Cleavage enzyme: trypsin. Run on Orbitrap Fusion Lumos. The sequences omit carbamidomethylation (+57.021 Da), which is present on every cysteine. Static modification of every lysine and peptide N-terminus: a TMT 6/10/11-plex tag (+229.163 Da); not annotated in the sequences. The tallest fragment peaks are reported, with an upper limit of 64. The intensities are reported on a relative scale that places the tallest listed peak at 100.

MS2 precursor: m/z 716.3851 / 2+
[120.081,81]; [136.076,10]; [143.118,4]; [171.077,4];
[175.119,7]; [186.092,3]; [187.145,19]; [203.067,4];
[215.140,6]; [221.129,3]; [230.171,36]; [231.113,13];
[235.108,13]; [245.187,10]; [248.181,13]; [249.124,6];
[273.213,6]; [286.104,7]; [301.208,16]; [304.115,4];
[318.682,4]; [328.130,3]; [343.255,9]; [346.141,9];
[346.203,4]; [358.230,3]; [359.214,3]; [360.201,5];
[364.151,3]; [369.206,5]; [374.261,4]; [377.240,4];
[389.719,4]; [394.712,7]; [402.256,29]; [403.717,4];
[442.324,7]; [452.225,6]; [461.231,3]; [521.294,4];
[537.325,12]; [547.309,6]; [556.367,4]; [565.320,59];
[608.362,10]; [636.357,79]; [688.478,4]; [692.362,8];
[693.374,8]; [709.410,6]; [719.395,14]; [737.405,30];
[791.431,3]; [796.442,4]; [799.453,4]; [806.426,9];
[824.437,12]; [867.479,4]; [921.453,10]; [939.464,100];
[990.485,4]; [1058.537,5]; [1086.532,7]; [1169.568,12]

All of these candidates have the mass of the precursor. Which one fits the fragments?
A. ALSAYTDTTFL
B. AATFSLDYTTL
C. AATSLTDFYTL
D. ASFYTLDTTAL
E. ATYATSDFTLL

Answer: E
For the b and y ions, the match counts are 1 for A, 1 for B, 1 for C, 1 for D and 9 for E.

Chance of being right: 99%
Interpreted peaks:
120.08 Imm-F
136.08 Imm-Y
187.15 internal-TL-CO
203.07 internal-SD
215.14 internal-TL
221.13 internal-FT-CO
230.17 whole tag
231.11 internal-FT-H2O
235.11 internal-YA
245.19 y2+
249.12 internal-FT
273.21 a1+
286.10 internal-TSD-H2O
301.21 b1+
304.12 internal-TSD
346.14 internal-DFT-H2O
364.15 internal-DFT
374.26 a2+
402.26 b2+
537.33 a3+
547.31 b3-H2O+
565.32 b3+
608.36 a4+
636.36 b4+
709.41 a5+
719.40 b5-H2O+
737.41 b5+
796.44 a6+
806.43 b6-H2O+
824.44 b6+
921.45 b7-H2O+
939.46 b7+
1058.54 a8+
1086.53 b8+
1169.57 b9-H2O+